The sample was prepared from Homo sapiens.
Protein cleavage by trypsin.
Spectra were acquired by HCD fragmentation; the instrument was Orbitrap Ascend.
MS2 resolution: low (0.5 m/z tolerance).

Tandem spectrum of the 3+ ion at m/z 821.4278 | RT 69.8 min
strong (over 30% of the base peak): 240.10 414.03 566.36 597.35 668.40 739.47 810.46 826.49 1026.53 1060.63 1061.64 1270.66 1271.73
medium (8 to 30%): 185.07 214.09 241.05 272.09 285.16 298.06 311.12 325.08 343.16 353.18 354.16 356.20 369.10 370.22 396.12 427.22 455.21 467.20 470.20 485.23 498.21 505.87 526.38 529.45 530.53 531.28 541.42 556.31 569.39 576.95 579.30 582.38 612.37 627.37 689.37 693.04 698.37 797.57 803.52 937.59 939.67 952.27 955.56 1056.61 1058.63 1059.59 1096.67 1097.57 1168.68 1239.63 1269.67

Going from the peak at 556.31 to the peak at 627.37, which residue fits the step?
A residue mass of 71.04, that of alanine (A), matches the observed gap of 71.06.

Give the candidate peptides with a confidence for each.
EAAAAAAAAVAAAAAAAAAAEPYPVSGAK[+8.0142] (high)

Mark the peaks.
370.22 = y4+ | 566.36 = y6+ | 826.49 = y8+ | 955.56 = y9+ | 1026.53 = y10+ | 1097.57 = y11+ | 1168.68 = y12+ | 1239.63 = y13+ | 1060.63 = y25++ | 272.09 = b3+ | 343.16 = b4+ | 485.23 = b6+ | 556.31 = b7+ | 627.37 = b8+ | 698.37 = b9+ | 541.42 = b14++ | 576.95 = b15++ | 612.37 = b16++ | 353.18 = y4-NH3+ | 325.08 = b4-H2O+ | 396.12 = b5-H2O+ | 467.20 = b6-H2O+ | 414.03 = y8++ or b5+

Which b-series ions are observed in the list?
b3, b4, b6, b7, b8, b9, b14, b15 and b16.

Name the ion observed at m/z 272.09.
m/z 272.09 represents b3+, namely the first 3 residues (EAA), charge 1+.

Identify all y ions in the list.
y4, y6, y8, y9, y10, y11, y12, y13 and y25.